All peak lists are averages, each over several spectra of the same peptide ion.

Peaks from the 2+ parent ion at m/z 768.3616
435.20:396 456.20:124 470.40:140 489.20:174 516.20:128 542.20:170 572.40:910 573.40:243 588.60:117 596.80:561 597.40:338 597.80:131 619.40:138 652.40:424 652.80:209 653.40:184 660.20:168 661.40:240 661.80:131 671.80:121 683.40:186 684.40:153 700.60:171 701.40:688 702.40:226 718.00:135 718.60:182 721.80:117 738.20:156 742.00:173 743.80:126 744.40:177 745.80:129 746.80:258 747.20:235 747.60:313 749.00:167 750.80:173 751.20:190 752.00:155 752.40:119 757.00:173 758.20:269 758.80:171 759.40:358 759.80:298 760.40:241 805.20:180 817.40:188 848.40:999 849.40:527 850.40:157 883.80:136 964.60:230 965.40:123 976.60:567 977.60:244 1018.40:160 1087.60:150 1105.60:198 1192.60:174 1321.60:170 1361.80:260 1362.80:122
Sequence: TLESEKFEHMER
Assignment confidence: 99%
Modifications: none
Elemental formula: C65H102N18O23S
Monoisotopic mass: 1534.7086 Da
Explained intensity: 53%
Residues whose order the peaks leave open: M10-E11
Fragment assignments: 435.20 is y3, 572.40 is y4, 573.40 is y4 iso1, 596.80 is y9++, 652.40 is y10-H2O++, 661.40 is y10++, 683.40 is y5-H2O, 701.40 is y5, 702.40 is y5 iso1, 718.00 is y11++, 759.40 is precursor-H2O++, 848.40 is y6, 849.40 is y6 iso1, 964.60 is b8, 965.40 is b8 iso1, 976.60 is y7, 977.60 is y7 iso1, 1087.60 is y8-H2O, 1105.60 is y8, 1192.60 is y9, 1321.60 is y10, 1361.80 is b11, 1362.80 is b11 iso1

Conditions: The sample material stems from Danio rerio. Fragmentation: CID. Fragments were measured at unit resolution, so match them within 0.5 m/z.